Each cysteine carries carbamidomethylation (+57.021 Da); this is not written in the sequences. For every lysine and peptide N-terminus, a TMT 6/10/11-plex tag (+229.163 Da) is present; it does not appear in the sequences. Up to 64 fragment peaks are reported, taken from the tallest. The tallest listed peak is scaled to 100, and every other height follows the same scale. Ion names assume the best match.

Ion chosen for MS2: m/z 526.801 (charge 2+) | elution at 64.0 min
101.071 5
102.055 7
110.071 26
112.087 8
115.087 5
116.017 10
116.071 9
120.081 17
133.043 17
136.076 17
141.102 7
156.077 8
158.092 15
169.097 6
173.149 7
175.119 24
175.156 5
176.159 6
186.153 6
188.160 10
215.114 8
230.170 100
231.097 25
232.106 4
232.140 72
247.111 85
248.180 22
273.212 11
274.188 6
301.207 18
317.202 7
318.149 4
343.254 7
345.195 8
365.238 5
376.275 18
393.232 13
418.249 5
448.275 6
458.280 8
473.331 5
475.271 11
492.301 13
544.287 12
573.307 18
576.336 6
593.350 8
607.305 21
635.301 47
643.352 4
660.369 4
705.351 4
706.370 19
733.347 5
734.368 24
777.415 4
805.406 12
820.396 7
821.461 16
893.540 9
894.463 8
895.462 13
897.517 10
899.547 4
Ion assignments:
175.12 → y1 +R
232.14 → y2 +G
660.37 → y6
393.23 → b1 +Y
492.30 → b2 +V
593.35 → b3 +T
821.46 → b5 +LD
158.09 → y1-NH3
215.11 → y2-NH3
365.24 → a1
112.09 → Imm-R-NH3
136.08 → Imm-Y
230.17 → tag ion
Proposed peptide: YVTLDGR
Reliability: fairly confident
PTMs: only the fixed ones
Monoisotopic mass: 1051.5865 Da
Cleavages seen: 5 of 6
Protein: Fc gamma binding protein (FCGBP, A0A3Q2I7S8)
Position in protein: 2161-2167
Species: Equus caballus
Termini: one end was not made by the enzyme

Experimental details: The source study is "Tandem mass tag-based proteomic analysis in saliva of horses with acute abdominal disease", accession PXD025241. Species of origin: Equus caballus. Sample conditions: material: saliva; mixed conditions: acute abdominal disease and healthy horses with pooled internal standard. Digestion: trypsin. The instrument was Q Exactive Plus.